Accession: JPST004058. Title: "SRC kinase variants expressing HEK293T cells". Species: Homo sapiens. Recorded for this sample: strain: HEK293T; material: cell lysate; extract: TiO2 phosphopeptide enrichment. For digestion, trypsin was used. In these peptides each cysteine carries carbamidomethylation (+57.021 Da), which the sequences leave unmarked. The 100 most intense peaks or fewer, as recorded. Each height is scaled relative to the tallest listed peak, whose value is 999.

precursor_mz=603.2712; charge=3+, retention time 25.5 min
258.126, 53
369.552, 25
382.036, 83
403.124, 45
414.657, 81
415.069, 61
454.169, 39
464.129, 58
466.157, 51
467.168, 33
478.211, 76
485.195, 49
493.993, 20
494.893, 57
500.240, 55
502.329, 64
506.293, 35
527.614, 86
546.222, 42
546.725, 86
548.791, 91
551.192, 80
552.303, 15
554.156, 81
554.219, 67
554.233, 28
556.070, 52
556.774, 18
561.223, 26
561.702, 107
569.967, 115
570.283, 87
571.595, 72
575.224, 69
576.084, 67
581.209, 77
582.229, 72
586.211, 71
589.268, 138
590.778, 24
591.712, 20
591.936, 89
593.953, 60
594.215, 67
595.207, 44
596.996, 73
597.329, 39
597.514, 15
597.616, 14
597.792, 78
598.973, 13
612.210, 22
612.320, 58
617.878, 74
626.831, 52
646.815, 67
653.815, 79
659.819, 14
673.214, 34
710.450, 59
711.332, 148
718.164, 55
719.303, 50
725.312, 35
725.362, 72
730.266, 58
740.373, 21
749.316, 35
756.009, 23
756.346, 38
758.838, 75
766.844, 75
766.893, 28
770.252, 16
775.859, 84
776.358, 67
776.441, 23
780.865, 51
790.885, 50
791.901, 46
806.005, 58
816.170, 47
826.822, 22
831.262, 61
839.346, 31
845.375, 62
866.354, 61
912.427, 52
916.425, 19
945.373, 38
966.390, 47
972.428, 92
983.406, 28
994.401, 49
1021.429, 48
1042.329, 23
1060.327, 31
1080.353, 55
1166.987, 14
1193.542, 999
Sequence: EQEDLPLY(ph)QHQATR, very strong, 99%
Modifications: phosphorylation on Y8
Theoretical neutral mass: 1806.7938 Da
Precursor mass error: -1.1 ppm
Matched intensity: 27%
Organism: Homo sapiens
Precursor neutral mass: 1806.792 Da
Order taken from the database: E1-Q2, P6-L7, H10-R14
Fragment assignments:
- 454.17: int. PLY(ph)
- 582.23: int. PLY(ph)Q
- 612.32: y5
- 653.82: y10++
- 711.33: y11++
- 740.37: y6
- 766.84: y12-H2O++
- 775.86: y12++
- 776.36: y12++ isotope
- 966.39: y7-NH3
- 983.41: y7
- 1193.54: y9